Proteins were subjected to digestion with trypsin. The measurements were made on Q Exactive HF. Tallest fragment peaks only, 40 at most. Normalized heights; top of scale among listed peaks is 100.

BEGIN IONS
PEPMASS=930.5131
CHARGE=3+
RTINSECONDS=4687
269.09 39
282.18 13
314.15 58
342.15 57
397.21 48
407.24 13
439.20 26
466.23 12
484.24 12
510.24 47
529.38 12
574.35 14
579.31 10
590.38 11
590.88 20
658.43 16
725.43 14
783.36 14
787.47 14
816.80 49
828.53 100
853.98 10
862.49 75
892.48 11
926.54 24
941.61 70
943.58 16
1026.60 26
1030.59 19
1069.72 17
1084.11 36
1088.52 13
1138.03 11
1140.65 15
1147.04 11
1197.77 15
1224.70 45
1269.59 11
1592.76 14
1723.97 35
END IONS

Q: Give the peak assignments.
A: 282.18 [internal-IPA] | 314.15 [a2] | 342.15 [b2] | 397.21 [internal-PALD] | 439.20 [b3] | 484.24 [internal-PALDS] | 510.24 [b4] | 529.38 [y4] | 590.38 [y10-H2O^2] | 590.88 [y10-NH3^2] | 658.43 [y5] | 816.80 [y22^3] | 828.53 [y7] | 853.98 [y15-NH3^2] | 862.49 [y15^2] | 926.54 [y16^2] | 941.61 [y8] | 1026.60 [y18^2] | 1069.72 [y9] | 1084.11 [y19^2] | 1140.65 [y20^2] | 1197.77 [y10] | 1224.70 [y22^2] | 1592.76 [b14] | 1723.97 [y15]

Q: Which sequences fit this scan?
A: C[Nethylmaleimide]IPALDSLKPANEDQKIGIEIIKR
Estimated confidence: very high